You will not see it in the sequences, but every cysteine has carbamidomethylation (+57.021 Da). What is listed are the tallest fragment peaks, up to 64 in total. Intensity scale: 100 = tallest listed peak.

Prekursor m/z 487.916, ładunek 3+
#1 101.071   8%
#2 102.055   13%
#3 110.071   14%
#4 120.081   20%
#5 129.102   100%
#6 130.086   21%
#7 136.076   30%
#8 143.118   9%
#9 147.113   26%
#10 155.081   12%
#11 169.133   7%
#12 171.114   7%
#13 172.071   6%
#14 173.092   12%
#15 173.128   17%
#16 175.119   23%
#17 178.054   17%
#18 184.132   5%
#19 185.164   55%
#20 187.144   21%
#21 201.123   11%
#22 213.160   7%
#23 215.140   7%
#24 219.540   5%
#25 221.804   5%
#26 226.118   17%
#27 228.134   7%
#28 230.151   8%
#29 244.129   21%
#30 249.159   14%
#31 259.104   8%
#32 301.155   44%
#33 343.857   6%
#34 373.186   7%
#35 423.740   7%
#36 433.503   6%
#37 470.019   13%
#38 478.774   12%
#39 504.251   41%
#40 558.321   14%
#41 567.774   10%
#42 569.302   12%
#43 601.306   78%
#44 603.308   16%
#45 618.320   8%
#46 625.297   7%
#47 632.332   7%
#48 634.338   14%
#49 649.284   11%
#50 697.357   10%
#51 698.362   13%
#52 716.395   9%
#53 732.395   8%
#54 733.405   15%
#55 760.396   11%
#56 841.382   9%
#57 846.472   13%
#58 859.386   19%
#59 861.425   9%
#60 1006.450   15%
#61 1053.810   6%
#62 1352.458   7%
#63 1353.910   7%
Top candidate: VIDKFEEPGGQSR
P(correct): 99%
Modified residues: none
Matched intensity: 37%
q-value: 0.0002
Precursor neutral mass: 1460.726 Da
Stretches of unproven order: V1-I2, G9-S12
What each peak is: 101.07 = Q immonium, 102.06 = E immonium, 120.08 = F immonium, 175.12 = y1, 185.16 = a2, 213.16 = b2, 301.16 = y6^2+, 373.19 = y3-NH3, 504.25 = y5, 567.77 = y10^2+, 601.31 = y6, 625.30 = y11^2+, 732.40 = b6, 841.38 = y8-H2O, 859.39 = y8, 861.43 = b7, 1006.45 = y9

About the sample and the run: Material from Arabidopsis thaliana was analysed. Immunoprecipitation and mass spectrometry of Pol IV complexes from Arabidopsis flowers. NRPD1-3xFLAG variants (wild type, CYC to AAA, YPMF to AAAA) were expressed in nrpd1-3 mutants to test association with CLSY proteins. Non-transgenic wild type controls were used for CLSY IPs. The sample: material: flowers, immunoprecipitated. Peptides were produced with trypsin as the protease. Spectrometer: Q Exactive.